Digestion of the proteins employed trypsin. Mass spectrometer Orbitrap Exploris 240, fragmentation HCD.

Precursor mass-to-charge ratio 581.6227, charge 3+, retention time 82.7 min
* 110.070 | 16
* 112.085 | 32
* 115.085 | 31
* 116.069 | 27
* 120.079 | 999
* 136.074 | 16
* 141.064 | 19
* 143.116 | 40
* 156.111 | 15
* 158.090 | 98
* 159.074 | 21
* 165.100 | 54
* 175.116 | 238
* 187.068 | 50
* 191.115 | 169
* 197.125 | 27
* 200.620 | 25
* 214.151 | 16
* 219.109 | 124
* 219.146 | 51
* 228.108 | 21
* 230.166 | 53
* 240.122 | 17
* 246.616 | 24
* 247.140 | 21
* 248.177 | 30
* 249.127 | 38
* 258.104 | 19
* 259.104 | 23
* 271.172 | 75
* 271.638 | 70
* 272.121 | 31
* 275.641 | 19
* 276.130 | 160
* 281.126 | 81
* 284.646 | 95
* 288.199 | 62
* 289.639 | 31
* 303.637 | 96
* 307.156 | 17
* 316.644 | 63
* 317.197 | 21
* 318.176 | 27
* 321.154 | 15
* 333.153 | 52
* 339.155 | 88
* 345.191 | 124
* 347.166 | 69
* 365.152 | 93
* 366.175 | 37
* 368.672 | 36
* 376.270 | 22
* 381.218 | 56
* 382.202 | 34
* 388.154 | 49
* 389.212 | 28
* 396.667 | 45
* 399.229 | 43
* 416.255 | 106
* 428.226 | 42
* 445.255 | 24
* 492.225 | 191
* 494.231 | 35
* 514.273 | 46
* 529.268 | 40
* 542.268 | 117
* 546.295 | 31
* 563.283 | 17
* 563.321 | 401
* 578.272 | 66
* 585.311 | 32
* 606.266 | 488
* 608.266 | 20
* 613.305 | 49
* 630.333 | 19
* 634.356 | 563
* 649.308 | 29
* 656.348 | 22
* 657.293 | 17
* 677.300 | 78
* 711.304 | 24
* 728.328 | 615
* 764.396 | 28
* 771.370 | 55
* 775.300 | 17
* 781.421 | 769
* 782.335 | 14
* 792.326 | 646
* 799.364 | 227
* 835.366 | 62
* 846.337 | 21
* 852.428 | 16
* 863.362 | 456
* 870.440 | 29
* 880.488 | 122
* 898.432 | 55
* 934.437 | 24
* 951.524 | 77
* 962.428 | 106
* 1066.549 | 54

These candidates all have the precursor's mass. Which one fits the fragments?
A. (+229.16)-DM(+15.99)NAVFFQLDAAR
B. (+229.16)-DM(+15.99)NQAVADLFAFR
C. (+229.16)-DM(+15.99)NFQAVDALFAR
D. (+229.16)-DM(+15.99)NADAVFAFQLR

Select D ((+229.16)-DM(+15.99)NADAVFAFQLR).

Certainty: 99%
What each peak is:
m/z 120.079: imm. F
m/z 781.421: y6
m/z 792.326: b5
m/z 728.328: b5-64
m/z 634.356: y5
m/z 606.266: b3
m/z 863.362: b6
m/z 563.321: y4
m/z 175.116: y1
m/z 799.364: b6-64
m/z 492.225: b2
m/z 191.115: internal FA-28
m/z 276.130: internal FQ
m/z 219.109: internal FA
m/z 345.191: b1
m/z 880.488: y7
m/z 542.268: b3-64
m/z 416.255: y3
m/z 962.428: b7
m/z 158.090: y1-17
m/z 677.300: b4
m/z 951.524: y8
m/z 271.172: y2-17
m/z 347.166: internal AFQ
m/z 578.272: a3
m/z 835.366: a6
m/z 288.199: y2
m/z 898.432: b7-64
m/z 1066.549: y9
m/z 230.166: tag ion
m/z 219.146: internal VF-28
m/z 187.068: internal AD
m/z 613.305: b4-64
m/z 399.229: y3-17
m/z 428.226: b2-64
m/z 366.175: internal FAF
m/z 494.231: internal FAFQ
m/z 112.085: imm. R-17
m/z 546.295: y4-17
m/z 649.308: a4
m/z 764.396: y6-17
m/z 389.212: internal FQL
m/z 318.176: internal AVF
m/z 934.437: a7
m/z 159.074: internal AD-28
m/z 317.197: a1
m/z 846.337: b6-17
m/z 247.140: internal VF
m/z 258.104: internal ADA
m/z 775.300: b5-17